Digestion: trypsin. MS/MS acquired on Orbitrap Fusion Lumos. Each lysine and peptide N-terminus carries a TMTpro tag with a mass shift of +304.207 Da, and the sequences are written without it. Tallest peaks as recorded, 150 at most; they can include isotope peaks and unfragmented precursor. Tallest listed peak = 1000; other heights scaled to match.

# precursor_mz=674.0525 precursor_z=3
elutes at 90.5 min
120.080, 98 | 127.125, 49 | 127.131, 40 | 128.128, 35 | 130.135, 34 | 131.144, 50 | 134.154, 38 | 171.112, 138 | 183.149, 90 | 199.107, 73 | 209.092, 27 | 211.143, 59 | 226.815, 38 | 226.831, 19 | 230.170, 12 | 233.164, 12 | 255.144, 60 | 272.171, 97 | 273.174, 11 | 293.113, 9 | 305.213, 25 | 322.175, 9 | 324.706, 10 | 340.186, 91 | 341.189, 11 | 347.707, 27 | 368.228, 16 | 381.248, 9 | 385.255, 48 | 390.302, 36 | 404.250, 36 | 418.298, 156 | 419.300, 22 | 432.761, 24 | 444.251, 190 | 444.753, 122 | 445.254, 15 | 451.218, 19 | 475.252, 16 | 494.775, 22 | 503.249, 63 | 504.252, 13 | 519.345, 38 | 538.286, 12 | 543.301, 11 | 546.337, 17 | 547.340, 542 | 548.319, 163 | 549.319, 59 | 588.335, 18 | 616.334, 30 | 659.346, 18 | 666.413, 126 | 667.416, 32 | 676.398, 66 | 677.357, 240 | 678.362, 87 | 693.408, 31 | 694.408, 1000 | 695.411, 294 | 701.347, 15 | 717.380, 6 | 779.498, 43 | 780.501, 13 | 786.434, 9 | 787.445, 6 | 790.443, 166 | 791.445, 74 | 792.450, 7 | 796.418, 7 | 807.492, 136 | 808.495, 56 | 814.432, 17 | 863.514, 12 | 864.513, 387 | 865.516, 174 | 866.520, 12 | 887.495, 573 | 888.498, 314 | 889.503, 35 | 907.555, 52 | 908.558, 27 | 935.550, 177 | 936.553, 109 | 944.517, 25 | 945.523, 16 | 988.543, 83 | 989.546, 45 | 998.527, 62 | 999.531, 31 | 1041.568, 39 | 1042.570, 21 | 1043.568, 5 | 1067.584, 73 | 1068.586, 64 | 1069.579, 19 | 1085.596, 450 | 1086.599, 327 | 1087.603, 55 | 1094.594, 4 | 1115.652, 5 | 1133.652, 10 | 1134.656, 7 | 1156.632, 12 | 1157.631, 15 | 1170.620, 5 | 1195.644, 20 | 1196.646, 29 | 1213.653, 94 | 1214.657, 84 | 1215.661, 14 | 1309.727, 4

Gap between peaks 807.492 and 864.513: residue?
The difference is 57.021, which corresponds to glycine (G), residue mass 57.021.

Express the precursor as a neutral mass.
2019.136 Da, the result of (m/z minus 1.00728) times 3.

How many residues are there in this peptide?
Length: 15 residues.

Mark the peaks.
120.080 is imm F, 127.125 is reporter ion, 127.131 is reporter ion, 128.128 is reporter ion, 130.135 is reporter ion, 131.144 is reporter ion, 134.154 is reporter ion, 171.112 is internal-IG, 183.149 is internal-PL-CO, 199.107 is internal-PT, 211.143 is internal-PL, 255.144 is y2-NH3, 272.171 is y2, 273.174 is y2 isotope, 293.113 is internal-EY, 305.213 is intact tag, 322.175 is internal-PLE-H2O, 340.186 is internal-PLE, 341.189 is internal-PLE isotope, 368.228 is y3-NH3, 385.255 is y3, 390.302 is a1, 418.298 is b1, 419.300 is b1 isotope, 444.251 is y7^2+, 444.753 is y7^2+ isotope, 445.254 is y7^2+ 2nd isotope, 494.775 is y8^2+, 503.249 is internal-PLEY, 504.252 is internal-PLEY isotope, 519.345 is a2, 538.286 is internal-PTPLE, 543.301 is y9^2+, 547.340 is b2, 548.319 is y4, 549.319 is y4 isotope, 616.334 is internal-PLEYL, 659.346 is y5-H2O, 666.413 is a3, 667.416 is a3 isotope, 676.398 is b3-H2O, 677.357 is y5, 678.362 is y5 isotope, 694.408 is b3, 695.411 is b3 isotope, 701.347 is internal-PTPLEY, 779.498 is a4, 780.501 is a4 isotope, 790.443 is y6, 791.445 is y6 isotope, 792.450 is y6 2nd isotope, 807.492 is b4, 808.495 is b4 isotope, 864.513 is b5, 865.516 is b5 isotope, 866.520 is b5 2nd isotope, 887.495 is y7, 888.498 is y7 isotope, 889.503 is y7 2nd isotope, 907.555 is a6, 908.558 is a6 isotope, 935.550 is b6, 936.553 is b6 isotope, 988.543 is y8, 989.546 is y8 isotope, 1067.584 is y9-H2O, 1068.586 is y9-H2O isotope, 1085.596 is y9, 1086.599 is y9 isotope, 1087.603 is y9 2nd isotope, 1133.652 is b8, 1134.656 is b8 isotope, 1156.632 is y10, 1157.631 is y10 isotope, 1195.644 is y11-H2O, 1213.653 is y11, 1214.657 is y11 isotope, 1215.661 is y11 2nd isotope

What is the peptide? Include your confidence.
1. LEFIGAPTPLEYLPR, probability 0.99

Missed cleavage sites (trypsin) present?
The peptide contains none.

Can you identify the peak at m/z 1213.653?
The peak at m/z 1213.653 is the ion y11, which here means the last 11 residues (GAPTPLEYLPR), charge 1+.

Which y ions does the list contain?
y2, y3, y4, y5, y6, y7, y8, y9, y10 and y11.

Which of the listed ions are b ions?
b1, b2, b3, b4, b5, b6 and b8.